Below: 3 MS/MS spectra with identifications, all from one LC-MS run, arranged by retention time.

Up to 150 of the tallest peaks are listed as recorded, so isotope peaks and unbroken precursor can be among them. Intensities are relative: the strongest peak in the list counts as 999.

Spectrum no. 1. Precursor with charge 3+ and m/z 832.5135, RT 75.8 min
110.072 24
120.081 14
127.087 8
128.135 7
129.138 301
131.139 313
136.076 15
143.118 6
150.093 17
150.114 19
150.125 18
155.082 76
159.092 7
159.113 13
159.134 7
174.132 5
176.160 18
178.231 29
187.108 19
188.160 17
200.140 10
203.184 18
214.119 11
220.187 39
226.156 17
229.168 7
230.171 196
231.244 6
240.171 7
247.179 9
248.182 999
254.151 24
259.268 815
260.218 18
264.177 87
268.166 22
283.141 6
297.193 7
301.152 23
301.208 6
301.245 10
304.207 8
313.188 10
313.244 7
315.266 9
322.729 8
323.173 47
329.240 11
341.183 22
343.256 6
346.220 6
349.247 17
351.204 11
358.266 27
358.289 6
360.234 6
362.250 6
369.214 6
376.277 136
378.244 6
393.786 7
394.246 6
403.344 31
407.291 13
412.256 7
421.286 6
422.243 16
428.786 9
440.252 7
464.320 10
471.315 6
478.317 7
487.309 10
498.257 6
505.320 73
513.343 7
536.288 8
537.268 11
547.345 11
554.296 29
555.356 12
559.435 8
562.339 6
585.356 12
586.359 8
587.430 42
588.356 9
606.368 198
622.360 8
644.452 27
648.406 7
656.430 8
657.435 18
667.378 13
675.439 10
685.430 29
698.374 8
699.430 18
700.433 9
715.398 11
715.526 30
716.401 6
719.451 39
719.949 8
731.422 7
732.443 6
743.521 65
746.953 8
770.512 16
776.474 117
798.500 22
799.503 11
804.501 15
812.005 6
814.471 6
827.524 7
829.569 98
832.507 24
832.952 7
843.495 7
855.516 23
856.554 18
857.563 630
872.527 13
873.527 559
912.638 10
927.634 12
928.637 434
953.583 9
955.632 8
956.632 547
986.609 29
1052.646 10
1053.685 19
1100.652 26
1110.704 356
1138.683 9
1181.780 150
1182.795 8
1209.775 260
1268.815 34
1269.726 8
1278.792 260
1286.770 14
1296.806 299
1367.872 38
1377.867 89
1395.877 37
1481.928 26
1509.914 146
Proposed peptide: [TMT6plex]-K[TMT6plex]GVNVPGVSVNLPGITEK[TMT6plex] (99%)
Theoretical neutral mass: 2494.5091 Da
Source protein: Pyruvate kinase (pyk, P80885)
Precursor neutral mass: 2494.519 Da
Explained peaks: 127.087 -> int(PG-CO), 128.135 -> reporter, 129.138 -> reporter, 131.139 -> reporter, 155.082 -> int(PG), 159.113 -> int(VS-CO), 187.108 -> int(VS), 214.119 -> int(VN), 230.171 -> tag ion, 254.151 -> int(VPG), 268.166 -> int(LPG), 283.141 -> int(SVN-H2O), 301.152 -> int(SVN), 313.188 -> int(VNV), 322.729 -> b2^2, 341.183 -> int(PGVS), 358.266 -> y1-H2O, 360.234 -> y4^2, 369.214 -> int(PGIT), 376.277 -> y1, 440.252 -> int(PGVSV), 487.309 -> y2-H2O, 498.257 -> int(PGITE), 505.320 -> y2, 547.345 -> b7-NH3^2, 554.296 -> int(PGVSVN), 559.435 -> a1, 587.430 -> b1, 588.356 -> y3-H2O, 606.368 -> y3, 644.452 -> b2, 715.526 -> a3, 719.451 -> y4, 743.521 -> b3, 746.953 -> b11-NH3^2, 776.474 -> y5, 812.005 -> b12^2, 829.569 -> a4, 855.516 -> y6-H2O, 857.563 -> b4, 873.527 -> y6, 928.637 -> a5, 956.632 -> b5, 986.609 -> y7, 1053.685 -> b6, 1100.652 -> y8, 1110.704 -> b7, 1181.780 -> a8, 1209.775 -> b8, 1268.815 -> a9, 1269.726 -> y10-NH3, 1278.792 -> b9-H2O, 1296.806 -> b9, 1377.867 -> b10-H2O, 1395.877 -> b10, 1481.928 -> a11, 1509.914 -> b11

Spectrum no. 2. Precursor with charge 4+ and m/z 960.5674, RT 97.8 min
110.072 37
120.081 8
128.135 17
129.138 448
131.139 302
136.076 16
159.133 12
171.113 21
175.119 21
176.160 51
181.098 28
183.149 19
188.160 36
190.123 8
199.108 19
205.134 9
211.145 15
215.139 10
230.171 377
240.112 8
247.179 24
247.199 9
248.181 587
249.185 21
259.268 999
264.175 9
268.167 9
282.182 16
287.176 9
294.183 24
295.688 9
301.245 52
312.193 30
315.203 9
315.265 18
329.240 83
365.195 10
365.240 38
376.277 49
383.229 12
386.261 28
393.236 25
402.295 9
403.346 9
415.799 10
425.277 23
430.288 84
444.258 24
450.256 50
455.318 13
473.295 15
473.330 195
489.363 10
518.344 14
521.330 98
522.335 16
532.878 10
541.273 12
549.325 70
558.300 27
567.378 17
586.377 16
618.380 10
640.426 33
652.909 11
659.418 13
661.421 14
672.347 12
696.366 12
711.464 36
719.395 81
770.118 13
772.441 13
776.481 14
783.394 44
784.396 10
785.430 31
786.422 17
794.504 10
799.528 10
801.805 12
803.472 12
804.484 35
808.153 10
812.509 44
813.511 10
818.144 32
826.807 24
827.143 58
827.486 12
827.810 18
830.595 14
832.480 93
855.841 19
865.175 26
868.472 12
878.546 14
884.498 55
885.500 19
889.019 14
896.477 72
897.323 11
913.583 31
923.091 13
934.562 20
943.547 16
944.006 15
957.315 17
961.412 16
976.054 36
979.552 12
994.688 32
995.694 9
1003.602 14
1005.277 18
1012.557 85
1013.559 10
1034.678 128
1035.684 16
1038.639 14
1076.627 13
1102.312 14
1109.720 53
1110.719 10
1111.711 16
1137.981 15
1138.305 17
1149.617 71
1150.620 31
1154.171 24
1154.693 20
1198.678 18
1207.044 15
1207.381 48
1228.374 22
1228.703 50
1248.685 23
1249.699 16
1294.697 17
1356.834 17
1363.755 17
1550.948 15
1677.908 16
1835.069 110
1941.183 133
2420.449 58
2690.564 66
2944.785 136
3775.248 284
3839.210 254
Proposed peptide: [TMT6plex]-YGVM[Oxidation]SIPTLLVLK[TMT6plex]DGEVVETSVGFK[TMT6plex]PK[TMT6plex] (99%)
Theoretical neutral mass: 3838.2341 Da
Source protein: Thioredoxin (trxA, P14949)
Precursor neutral mass: 3838.240 Da
Explained peaks: 120.081 -> imm F, 128.135 -> reporter, 129.138 -> reporter, 131.139 -> reporter, 136.076 -> imm Y, 230.171 -> tag ion, 365.240 -> a1, 376.277 -> y1, 393.236 -> b1, 415.799 -> y3^2, 450.256 -> b2, 455.318 -> y2-H2O, 473.330 -> y2, 521.330 -> a3, 522.335 -> a3 M+1, 549.325 -> b3, 567.378 -> y6^2, 652.909 -> y8-NH3^2, 661.421 -> y8^2, 696.366 -> b4, 719.395 -> b5-CH4SO, 783.394 -> b5, 784.396 -> b5 M+1, 830.595 -> y3, 832.480 -> b6-CH4SO, 896.477 -> b6, 1034.678 -> y5, 1035.684 -> y5 M+1, 1835.069 -> y13, 1941.183 -> b14-CH4SO, 2420.449 -> y16

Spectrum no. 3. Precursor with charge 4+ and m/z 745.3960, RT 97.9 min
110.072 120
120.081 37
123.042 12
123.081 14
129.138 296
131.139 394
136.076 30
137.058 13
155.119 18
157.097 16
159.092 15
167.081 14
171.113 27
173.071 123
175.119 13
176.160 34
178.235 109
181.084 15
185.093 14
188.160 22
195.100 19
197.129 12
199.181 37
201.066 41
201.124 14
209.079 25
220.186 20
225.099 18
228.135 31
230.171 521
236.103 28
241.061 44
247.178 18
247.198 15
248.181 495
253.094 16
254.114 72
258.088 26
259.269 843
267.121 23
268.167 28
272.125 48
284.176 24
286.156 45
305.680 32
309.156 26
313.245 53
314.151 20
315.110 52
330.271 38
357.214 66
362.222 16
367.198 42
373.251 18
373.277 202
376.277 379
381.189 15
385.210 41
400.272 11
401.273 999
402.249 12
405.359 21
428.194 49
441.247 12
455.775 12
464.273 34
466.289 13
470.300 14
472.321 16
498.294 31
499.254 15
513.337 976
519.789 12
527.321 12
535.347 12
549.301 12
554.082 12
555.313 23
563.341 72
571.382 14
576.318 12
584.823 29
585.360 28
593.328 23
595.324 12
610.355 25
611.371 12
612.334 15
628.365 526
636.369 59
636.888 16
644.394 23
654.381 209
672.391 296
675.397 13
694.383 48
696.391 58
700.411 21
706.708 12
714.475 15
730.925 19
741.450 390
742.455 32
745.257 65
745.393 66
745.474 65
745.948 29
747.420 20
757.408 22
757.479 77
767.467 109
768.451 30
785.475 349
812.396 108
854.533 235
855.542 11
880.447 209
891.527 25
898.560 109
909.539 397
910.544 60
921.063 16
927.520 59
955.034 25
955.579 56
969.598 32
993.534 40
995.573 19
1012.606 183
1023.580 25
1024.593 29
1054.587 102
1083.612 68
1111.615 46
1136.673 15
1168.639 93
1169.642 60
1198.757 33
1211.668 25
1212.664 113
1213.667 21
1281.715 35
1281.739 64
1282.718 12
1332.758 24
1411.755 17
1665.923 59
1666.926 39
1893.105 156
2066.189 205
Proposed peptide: [TMT6plex]-SFVMADLPGLIEGAHQGVGLGHQFLR (90%)
Theoretical neutral mass: 2977.5799 Da
Source protein: GTPase Obg (obg, P20964)
Precursor neutral mass: 2977.555 Da
Explained peaks: 110.072 -> imm H, 120.081 -> imm F, 129.138 -> reporter, 131.139 -> reporter, 175.119 -> y1, 230.171 -> tag ion, 464.273 -> b2, 535.347 -> a3, 563.341 -> b3, 694.383 -> b4, 757.408 -> y6, 880.447 -> b6, 927.520 -> y8, 993.534 -> b7, 1083.612 -> y10, 1211.668 -> y11

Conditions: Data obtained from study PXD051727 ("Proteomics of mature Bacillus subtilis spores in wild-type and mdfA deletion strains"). Species of origin: Bacillus subtilis PY79. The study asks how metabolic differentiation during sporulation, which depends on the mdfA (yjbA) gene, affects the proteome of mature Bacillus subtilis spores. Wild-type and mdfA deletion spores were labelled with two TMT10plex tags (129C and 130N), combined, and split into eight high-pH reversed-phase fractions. Sample conditions: strain: PY79; material: mature spores; extract: high pH reversed-phase peptide fraction; fraction: 8. Protein cleavage by trypsin. The peptides were measured on Orbitrap Fusion.